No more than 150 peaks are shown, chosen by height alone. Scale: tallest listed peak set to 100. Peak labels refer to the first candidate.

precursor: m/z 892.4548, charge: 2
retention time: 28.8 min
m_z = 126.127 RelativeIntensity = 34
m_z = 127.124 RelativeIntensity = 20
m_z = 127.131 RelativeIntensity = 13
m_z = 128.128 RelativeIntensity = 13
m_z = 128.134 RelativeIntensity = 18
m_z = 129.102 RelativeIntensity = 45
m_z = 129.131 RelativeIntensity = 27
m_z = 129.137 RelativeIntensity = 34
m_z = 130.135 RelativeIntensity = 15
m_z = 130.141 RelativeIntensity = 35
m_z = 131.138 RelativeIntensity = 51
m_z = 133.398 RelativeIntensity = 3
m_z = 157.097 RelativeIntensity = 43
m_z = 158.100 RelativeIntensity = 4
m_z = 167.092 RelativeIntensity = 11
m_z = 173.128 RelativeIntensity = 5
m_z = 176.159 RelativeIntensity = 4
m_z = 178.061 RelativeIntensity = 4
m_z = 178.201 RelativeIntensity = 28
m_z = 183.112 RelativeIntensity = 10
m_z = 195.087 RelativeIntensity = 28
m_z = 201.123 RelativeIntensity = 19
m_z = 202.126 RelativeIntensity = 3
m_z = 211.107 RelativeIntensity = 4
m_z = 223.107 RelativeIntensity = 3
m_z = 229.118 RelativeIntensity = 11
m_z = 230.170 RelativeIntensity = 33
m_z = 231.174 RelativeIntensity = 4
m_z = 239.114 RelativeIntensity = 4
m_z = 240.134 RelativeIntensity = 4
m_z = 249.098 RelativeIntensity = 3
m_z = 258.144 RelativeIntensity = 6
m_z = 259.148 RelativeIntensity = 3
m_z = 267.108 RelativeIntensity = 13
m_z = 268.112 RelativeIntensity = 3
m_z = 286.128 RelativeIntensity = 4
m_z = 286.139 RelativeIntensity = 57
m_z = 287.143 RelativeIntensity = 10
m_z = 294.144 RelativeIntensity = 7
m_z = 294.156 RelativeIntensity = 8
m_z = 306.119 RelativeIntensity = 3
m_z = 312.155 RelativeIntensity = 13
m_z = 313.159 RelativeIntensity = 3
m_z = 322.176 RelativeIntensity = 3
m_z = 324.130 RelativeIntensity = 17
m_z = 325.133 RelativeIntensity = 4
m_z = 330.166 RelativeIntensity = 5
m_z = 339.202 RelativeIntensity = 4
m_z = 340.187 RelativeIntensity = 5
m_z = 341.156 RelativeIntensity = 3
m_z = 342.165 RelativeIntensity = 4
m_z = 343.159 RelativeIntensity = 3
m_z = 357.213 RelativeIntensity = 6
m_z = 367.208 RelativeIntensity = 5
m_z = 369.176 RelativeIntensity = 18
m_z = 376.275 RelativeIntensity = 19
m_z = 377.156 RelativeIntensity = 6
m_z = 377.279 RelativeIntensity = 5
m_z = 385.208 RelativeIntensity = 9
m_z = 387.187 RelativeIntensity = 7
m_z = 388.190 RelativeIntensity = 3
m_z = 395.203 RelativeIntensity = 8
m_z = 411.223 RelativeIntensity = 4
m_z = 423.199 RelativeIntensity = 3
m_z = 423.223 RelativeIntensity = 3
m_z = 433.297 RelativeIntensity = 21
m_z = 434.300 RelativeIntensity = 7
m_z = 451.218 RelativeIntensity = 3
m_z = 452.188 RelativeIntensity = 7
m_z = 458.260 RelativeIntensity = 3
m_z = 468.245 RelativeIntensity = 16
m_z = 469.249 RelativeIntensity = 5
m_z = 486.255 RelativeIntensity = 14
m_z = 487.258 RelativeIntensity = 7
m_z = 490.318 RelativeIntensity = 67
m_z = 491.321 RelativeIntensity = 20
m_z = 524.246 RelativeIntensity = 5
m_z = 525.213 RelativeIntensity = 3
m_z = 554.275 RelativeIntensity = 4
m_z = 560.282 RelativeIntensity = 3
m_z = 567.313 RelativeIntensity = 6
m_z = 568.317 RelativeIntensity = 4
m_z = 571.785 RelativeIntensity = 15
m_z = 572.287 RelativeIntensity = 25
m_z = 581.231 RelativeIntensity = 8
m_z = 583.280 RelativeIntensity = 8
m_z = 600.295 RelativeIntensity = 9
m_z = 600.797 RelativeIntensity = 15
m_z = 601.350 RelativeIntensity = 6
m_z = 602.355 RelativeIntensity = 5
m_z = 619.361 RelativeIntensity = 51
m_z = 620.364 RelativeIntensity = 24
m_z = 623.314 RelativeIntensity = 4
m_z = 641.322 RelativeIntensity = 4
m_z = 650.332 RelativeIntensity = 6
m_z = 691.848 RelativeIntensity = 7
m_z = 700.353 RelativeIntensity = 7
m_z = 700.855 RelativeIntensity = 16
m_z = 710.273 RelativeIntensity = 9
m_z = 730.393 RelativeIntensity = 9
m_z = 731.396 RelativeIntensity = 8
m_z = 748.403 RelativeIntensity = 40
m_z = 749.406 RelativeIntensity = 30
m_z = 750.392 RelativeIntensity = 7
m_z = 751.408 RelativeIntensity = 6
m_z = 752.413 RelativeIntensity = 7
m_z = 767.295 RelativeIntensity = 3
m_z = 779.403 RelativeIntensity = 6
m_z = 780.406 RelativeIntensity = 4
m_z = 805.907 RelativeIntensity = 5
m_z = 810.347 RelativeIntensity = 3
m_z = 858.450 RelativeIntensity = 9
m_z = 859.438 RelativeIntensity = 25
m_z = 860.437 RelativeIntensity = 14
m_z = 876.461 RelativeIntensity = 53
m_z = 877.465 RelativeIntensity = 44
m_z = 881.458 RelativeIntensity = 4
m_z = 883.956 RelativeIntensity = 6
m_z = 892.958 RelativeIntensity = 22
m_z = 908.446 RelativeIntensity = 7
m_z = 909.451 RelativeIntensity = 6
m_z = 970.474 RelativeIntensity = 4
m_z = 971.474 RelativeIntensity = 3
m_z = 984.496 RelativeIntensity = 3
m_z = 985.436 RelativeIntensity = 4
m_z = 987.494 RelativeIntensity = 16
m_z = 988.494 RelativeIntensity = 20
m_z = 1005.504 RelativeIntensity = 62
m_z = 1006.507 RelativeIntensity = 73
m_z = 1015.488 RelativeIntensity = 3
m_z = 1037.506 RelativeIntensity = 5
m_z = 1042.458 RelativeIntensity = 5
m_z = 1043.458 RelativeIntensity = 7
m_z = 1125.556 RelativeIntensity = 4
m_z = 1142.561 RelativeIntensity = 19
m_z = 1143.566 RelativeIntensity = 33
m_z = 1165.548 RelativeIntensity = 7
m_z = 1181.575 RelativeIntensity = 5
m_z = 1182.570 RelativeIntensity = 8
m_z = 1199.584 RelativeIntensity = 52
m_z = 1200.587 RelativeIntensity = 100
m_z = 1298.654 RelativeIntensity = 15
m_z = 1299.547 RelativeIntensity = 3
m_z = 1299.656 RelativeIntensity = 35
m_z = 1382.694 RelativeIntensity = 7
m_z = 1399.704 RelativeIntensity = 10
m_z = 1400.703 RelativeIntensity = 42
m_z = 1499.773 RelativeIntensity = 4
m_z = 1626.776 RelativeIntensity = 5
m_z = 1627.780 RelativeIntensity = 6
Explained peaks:
376.28 → y1 +K(tmt)
433.30 → y2 +G
490.32 → y3 +G
619.36 → y4 +E
748.40 → y5 +E
876.46 → y6 +Q
1005.50 → y7 +E
1142.56 → y8 +H
571.79 → y8^2+
1199.58 → y9 +G
600.30 → y9^2+
1298.65 → y10 +V
1399.70 → y11 +T
700.35 → y11^2+
157.10 → b2 +GV
286.14 → b3 +E
385.21 → b4 +V
486.26 → b5 +T
779.40 → b8 +VGH
908.45 → b9 +E
1165.55 → b11 +QE
583.28 → b11^2+
601.35 → y4-H2O
730.39 → y5-H2O
858.45 → y6-H2O
859.44 → y6-NH3
987.49 → y7-H2O
1181.58 → y9-H2O
641.32 → y10-NH3^2+
468.25 → b5-H2O
567.31 → b6-H2O
258.14 → a3
357.21 → a4
458.26 → a5
751.41 → a8
167.09 → int(GH-CO)
173.13 → int(VT-CO)
183.11 → int(VT-H2O)
195.09 → int(GH)
201.12 → int(VT)
211.11 → int(VE-H2O)
229.12 → int(VE)
239.11 → int(HE-CO)
249.10 → int(HE-H2O)
267.11 → int(HE)
294.16 → int(VGH)
306.12 → int(GHE-H2O)
312.16 → int(EVT-H2O)
324.13 → int(GHE)
330.17 → int(EVT)
395.20 → int(TVGH)
423.20 → int(VGHE)
452.19 → int(GHEQ)
230.17 → cleaved tag
126.13 → tag reporter
127.12 → tag reporter
127.13 → tag reporter
128.13 → tag reporter
128.13 → tag reporter
129.13 → tag reporter
129.14 → tag reporter
130.14 → tag reporter
130.14 → tag reporter
131.14 → tag reporter
158.10 → b2 13C
202.13 → int(VT) 13C
231.17 → cleaved tag 13C
268.11 → int(HE) 13C
287.14 → b3 13C
313.16 → int(EVT-H2O) 13C
325.13 → int(GHE) 13C
377.28 → y1 13C
434.30 → y2 13C
469.25 → b5-H2O 13C
487.26 → b5 13C
491.32 → y3 13C
568.32 → b6-H2O 13C
602.36 → y4-H2O 13C
620.36 → y4 13C
731.40 → y5-H2O 13C
749.41 → y5 13C
780.41 → b8 13C
860.44 → y6-NH3 13C
877.47 → y6 13C
909.45 → b9 13C
988.49 → y7-H2O 13C
1006.51 → y7 13C
Proposed peptides:
1. GVEVTVGHEQEEGGK(tmt) | near certain, 99%
Mods: a TMT 6/10/11-plex tag on K15 | Chemical formula: C72[13C]4H123N20[15N]O28 | Monoisotopic mass: 1782.8951 Da | Precursor mass error: -0.0 ppm | Intensity explained: 70% | Bond coverage: 13 of 14 | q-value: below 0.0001 | Precursor neutral mass: 1782.895 Da

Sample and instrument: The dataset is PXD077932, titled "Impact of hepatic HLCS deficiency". Material from Mus musculus was analysed. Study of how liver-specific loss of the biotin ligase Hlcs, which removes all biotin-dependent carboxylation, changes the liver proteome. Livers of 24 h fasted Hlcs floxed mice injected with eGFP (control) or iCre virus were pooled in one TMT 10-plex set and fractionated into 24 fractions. Sample details: run type: fraction series; material: liver; genotype: Hlcs floxed; time: 24 h fasted; tmt mix: eGFP-injected control and iCre-injected Hlcs liver knockout; fraction: 16. enzyme=trypsin. Fragmentation: HCD; instrument: Orbitrap Fusion Lumos.